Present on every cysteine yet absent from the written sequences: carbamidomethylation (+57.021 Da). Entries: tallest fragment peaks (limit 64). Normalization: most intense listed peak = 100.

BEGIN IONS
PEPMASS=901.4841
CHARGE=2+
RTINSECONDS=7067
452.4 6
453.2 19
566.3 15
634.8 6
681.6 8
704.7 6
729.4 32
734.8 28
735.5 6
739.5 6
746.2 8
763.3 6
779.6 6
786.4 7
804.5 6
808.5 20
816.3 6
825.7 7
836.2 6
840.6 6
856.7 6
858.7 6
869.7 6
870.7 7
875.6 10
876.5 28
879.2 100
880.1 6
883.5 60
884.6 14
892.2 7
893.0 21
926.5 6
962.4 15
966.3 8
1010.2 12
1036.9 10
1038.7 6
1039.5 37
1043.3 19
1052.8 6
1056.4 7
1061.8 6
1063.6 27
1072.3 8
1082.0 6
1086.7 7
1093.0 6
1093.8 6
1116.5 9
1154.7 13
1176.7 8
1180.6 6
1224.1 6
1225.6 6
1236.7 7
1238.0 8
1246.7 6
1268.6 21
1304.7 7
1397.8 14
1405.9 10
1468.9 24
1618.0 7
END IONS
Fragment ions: 875.6 = y(7)+ | 962.4 = y(8)+ | 1063.6 = y(9)+ | 1176.7 = y(10)+ | 1304.7 = y(11)+ | 1405.9 = y(12)+ | 739.5 = b(7)+ | 840.6 = b(8)+ | 1618.0 = b(15)+
Putative peptide: IIAVTQLTSTTEDMLR[+10.0083]
Estimated probability: 0.90
Competing matches: none
Modified residues: a heavy SILAC label on R16; Precursor error: +0.3 ppm; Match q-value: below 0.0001; From protein: Orotidine 5'-phosphate decarboxylase (pyrF, A6QGA5); Residues: 110-125; Precursor neutral mass: 1800.954 Da; Residues the ladder does not order: I1-V4, T10-L15

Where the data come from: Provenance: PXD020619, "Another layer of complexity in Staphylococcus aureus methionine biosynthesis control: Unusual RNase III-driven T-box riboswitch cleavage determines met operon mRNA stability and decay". Taxonomy: Staphylococcus aureus subsp. aureus str. Newman. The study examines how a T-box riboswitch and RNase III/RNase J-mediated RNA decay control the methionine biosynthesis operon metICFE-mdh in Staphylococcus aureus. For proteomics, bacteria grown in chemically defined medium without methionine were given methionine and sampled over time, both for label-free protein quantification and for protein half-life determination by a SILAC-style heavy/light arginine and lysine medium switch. Protein cleavage by trypsin. The method of fragmentation was CID. Low-resolution MS/MS; allow 0.5 m/z on fragment masses.